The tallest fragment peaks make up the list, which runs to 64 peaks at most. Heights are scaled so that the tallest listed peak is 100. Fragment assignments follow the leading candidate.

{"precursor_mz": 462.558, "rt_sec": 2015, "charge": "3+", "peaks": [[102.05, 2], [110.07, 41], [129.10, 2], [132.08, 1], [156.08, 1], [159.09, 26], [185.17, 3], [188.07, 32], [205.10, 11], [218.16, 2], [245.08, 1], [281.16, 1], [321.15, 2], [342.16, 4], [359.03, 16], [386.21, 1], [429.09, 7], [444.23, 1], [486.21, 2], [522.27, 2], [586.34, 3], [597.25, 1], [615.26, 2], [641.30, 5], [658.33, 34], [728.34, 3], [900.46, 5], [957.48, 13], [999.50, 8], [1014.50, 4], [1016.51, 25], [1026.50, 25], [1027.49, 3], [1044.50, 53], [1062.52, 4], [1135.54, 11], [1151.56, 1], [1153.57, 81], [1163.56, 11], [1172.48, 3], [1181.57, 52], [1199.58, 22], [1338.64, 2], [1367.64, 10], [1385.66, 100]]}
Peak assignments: y1 (205.10) | y2 (342.16) | y4 (486.21) | y6 (728.34) | b5 (658.33) | b6++ (386.21) | b7 (900.46) | b8 (957.48) | b10 (1181.57) | y5-H2O (597.25) | b5-NH3 (641.30) | b5-NH3++ (321.15) | b9-H2O (1026.50) | b9-NH3 (1027.49) | b10-H2O (1163.56) | a10 (1153.57) | precursor (1385.66) | ED internal (245.08) | Imm-E (102.05) | Imm-H (110.07) | Imm-W (159.09)
Best match: RTREDIEGSHW
How sure: 99%
Molecular formula: C58H88N20O20
Explained intensity: 66%
Bonds covered: 6 of 10
Protein: E3 ubiquitin-protein ligase RNF123 (RNF123, Q5XPI4)
Protein's organism: Homo sapiens
Residues whose order the peaks leave open: R1-D5

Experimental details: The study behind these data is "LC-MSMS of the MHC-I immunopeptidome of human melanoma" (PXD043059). Biological source: Homo sapiens. Recorded for this sample: extract: MHC class I immunoprecipitated peptides. Enzyme field: none; sample not digested. Recorded on orbitrap.